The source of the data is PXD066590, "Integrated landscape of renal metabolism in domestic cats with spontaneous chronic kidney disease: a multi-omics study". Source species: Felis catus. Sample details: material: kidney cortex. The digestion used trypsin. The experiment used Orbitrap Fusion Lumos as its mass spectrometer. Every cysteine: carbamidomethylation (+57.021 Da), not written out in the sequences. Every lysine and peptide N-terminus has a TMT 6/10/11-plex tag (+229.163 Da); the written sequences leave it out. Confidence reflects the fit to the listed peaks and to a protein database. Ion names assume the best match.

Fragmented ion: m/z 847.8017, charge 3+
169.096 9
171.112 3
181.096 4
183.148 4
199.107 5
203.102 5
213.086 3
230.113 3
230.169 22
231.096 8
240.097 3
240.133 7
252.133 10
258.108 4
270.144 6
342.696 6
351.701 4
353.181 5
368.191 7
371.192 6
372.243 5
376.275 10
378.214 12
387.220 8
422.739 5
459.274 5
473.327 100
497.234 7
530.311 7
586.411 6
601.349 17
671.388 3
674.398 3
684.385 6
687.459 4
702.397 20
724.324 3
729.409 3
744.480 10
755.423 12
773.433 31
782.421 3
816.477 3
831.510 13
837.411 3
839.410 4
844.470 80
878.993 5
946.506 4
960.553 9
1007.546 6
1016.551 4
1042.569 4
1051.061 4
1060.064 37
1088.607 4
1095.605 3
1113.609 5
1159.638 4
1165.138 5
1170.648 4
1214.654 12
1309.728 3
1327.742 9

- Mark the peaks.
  {"y1": 376.275, "y2": 473.327, "y3": 586.411, "y4": 687.459, "y5": 744.480, "y6": 831.510, "y7": 960.553, "y8": 1088.607, "y9": 1159.638, "y11": 1327.742, "b2": 372.243, "b3": 459.274, "b4": 530.311, "b5": 601.349, "b6": 702.397, "b7": 773.433, "b8": 844.470, "b10": 1042.569, "b11": 1113.609, "b12": 1214.654, "y11-H2O": 1309.728, "b6-H2O": 684.385, "b7-H2O": 755.423, "b11-H2O": 1095.605, "a6": 674.398, "a8": 816.477, "internal AP": 169.096, "internal PT-CO": 171.112, "internal PT-H2O": 181.096, "internal PT": 199.107, "internal ASA": 230.113, "internal QE-H2O": 240.097, "internal AAP": 240.133, "internal APT-H2O": 252.133, "internal QE": 258.108, "internal APT": 270.144, "internal PAAQ": 368.191, "internal PTAT": 371.192, "internal PAAQE": 497.234, "whole tag": 230.169}

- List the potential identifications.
  AASAATAAPTATPAAQESGTIPK 99%